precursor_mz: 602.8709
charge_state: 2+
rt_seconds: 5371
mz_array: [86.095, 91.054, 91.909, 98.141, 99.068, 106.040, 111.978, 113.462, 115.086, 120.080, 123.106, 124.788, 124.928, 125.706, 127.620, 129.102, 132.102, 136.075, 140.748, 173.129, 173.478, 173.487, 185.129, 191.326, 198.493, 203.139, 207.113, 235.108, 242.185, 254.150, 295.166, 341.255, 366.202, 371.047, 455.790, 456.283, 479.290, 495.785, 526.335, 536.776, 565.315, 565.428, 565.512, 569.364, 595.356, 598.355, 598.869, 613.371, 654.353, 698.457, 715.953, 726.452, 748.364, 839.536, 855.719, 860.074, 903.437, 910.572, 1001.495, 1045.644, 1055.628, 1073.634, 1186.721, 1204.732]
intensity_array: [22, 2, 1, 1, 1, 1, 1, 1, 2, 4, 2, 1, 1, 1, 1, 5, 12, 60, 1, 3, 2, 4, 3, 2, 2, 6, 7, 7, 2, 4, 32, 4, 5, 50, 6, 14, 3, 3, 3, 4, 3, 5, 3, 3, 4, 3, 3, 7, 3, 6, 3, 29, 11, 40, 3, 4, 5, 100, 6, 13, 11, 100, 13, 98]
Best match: KLVGQSIIAYL
Reliability: very high
Calculated mass: 1203.7227 Da
Precursor error: +3.8 ppm
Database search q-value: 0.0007
Species: Homo sapiens
Residues the ladder does not order: K1-L2, G4-Q5
Labelled peaks:
- immonium L/I, 86.095
- y1, 132.102
- immonium Y, 136.075
- IA internal, 185.129
- AY-CO internal, 207.113
- AY internal, 235.108
- b2, 242.185
- y2, 295.166
- b3, 341.255
- y3, 366.202
- b9++, 455.790
- y4, 479.290
- b5, 526.335
- b6-H2O, 595.356
- b6, 613.371
- a7, 698.457
- b7, 726.452
- b8, 839.536
- b9, 910.572
- a10, 1045.644
- b10-H2O, 1055.628
- b10, 1073.634
- p, 1204.732

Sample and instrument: Biological source: Homo sapiens. Sample conditions: run type: fraction series; strain: SK-N-MC expressing HLA-A*02:01; material: cells; health: Ewing sarcoma; treatment: untreated; extract: HLA class I peptides (bb7.2 immunoprecipitation); fraction: 8. Which protease was used? None; the peptides were measured undigested. Instrument used: Orbitrap Fusion.